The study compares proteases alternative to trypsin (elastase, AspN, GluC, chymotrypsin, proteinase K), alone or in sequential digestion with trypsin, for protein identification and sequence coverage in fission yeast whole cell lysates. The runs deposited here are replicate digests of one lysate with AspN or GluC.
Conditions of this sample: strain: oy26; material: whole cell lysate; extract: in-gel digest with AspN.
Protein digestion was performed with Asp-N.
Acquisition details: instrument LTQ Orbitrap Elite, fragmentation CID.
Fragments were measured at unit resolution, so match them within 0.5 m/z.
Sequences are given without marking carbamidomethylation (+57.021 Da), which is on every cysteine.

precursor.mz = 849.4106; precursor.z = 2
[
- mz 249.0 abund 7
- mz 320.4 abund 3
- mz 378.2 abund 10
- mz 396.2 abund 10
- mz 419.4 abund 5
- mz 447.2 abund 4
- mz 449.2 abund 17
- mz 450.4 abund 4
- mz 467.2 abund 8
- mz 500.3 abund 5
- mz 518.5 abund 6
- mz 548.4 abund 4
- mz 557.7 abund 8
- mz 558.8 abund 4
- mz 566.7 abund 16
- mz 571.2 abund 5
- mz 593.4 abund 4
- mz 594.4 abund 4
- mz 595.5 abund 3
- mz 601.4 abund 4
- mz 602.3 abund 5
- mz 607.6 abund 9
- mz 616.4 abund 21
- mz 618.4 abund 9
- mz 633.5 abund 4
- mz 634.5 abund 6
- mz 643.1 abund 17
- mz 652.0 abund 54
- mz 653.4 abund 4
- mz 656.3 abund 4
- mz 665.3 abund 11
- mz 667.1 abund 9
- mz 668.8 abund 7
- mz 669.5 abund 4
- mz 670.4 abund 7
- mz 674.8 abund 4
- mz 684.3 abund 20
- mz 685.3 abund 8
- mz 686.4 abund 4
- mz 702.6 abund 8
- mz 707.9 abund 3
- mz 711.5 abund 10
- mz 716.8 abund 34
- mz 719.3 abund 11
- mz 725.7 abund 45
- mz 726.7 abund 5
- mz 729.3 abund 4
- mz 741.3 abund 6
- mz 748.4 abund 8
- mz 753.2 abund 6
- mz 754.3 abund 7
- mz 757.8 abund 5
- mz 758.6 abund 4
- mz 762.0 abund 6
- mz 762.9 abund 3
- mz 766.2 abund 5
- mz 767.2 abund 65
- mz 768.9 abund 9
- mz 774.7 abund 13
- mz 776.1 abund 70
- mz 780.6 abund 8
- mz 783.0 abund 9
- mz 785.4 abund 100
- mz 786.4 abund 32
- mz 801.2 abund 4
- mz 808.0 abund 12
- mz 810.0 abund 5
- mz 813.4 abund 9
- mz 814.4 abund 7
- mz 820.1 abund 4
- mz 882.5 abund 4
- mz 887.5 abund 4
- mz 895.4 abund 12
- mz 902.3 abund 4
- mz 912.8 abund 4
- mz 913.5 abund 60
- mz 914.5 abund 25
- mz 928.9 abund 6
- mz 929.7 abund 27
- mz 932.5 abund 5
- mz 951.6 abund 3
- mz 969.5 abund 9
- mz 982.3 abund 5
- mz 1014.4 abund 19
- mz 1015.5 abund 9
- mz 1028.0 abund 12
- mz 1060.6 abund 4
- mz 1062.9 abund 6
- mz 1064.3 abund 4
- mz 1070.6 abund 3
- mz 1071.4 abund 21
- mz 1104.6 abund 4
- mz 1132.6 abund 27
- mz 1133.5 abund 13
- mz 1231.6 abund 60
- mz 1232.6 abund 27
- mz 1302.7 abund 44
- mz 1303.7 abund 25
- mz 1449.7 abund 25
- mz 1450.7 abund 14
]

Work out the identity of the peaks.
249.0 y2+, 396.2 y3+, 467.2 y4+, 729.3 y6+, 913.5 y8+, 1014.4 y9+, 571.2 b5+, 684.3 b6+, 785.4 b7+, 882.5 b8+, 969.5 b9+, 1132.6 b10+, 1231.6 b11+, 616.4 b11++, 1302.7 b12+, 652.0 b12++, 1449.7 b13+, 725.7 b13++, 776.1 b14++, 378.2 y3-H2O+, 449.2 y4-H2O+, 548.4 y5-H2O+, 895.4 y8-H2O+, 783.0 y14-H2O++, 656.3 a6+, 1104.6 a10+, 685.3 b6+ isotope, 786.4 b7+ isotope, 914.5 y8+ isotope, 1015.5 y9+ isotope, 1133.5 b10+ isotope, 1232.6 b11+ isotope, 1303.7 b12+ isotope, 1450.7 b13+ isotope

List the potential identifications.
DQGNRITPSYVAFTE
Assignment confidence: 0.99